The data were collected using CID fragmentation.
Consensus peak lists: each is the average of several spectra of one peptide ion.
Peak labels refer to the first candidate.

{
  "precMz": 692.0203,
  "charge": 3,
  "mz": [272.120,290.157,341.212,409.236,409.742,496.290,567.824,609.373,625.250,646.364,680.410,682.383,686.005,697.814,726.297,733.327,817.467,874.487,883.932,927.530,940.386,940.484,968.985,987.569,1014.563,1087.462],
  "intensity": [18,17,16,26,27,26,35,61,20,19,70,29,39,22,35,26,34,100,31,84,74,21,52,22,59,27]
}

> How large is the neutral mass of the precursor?
Evaluating 3 × (m/z − 1.00728) gives 2073.039 Da.

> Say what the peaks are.
290.157 [b3-H2O]; 409.236 [y7^2]; 409.742 [y7^2 M+1]; 496.290 [y4]; 567.824 [y10^2]; 609.373 [y5]; 625.250 [b6]; 680.410 [y6]; 686.005 [precursor-H2O^3]; 697.814 [b13^2]; 726.297 [b7]; 733.327 [b14^2]; 817.467 [y7]; 874.487 [y8]; 883.932 [y16^2]; 940.386 [b9]; 940.484 [y17^2]; 968.985 [y18^2]; 987.569 [y9]; 1087.462 [b10]

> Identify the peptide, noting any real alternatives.
HGLSDDTVDFIGHALALHR [0.99]

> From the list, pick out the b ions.
b6, b7, b9, b10, b13 and b14.

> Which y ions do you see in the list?
y4, y5, y6, y7, y8, y9, y10, y16, y17 and y18.

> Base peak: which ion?
It is y8 at m/z 874.487: the last 8 residues (GHALALHR), charge 1+.